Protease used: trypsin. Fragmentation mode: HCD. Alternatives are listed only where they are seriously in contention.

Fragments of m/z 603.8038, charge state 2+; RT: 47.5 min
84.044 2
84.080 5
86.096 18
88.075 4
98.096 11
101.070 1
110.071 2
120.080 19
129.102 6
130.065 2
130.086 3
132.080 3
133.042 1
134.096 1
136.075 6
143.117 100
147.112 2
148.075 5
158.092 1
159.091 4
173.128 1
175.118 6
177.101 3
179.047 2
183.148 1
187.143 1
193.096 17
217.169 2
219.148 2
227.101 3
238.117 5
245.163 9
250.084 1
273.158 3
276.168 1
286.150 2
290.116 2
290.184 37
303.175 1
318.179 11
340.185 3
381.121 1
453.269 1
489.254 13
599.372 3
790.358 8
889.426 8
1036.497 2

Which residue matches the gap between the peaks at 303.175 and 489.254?
The match is tryptophan (W): gap 186.079, residue mass 186.079.

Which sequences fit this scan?
[+57.0215]-IFVWDWQR (90%)

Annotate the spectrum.
84.044 = Q-NH3 immonium; 86.096 = L/I immonium; 101.070 = Q immonium; 120.080 = F immonium; 143.117 = a_1; 158.092 = y_1-NH3; 159.091 = W immonium; 175.118 = y_1; 286.150 = y_2-NH3; 290.184 = a_2; 303.175 = y_2; 318.179 = b_2; 489.254 = y_3; 790.358 = y_5; 889.426 = y_6; 1036.497 = y_7

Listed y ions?
y1, y2, y3, y5, y6 and y7.

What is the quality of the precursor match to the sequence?
m/z (calc) = 603.8064; error = -4.2 ppm.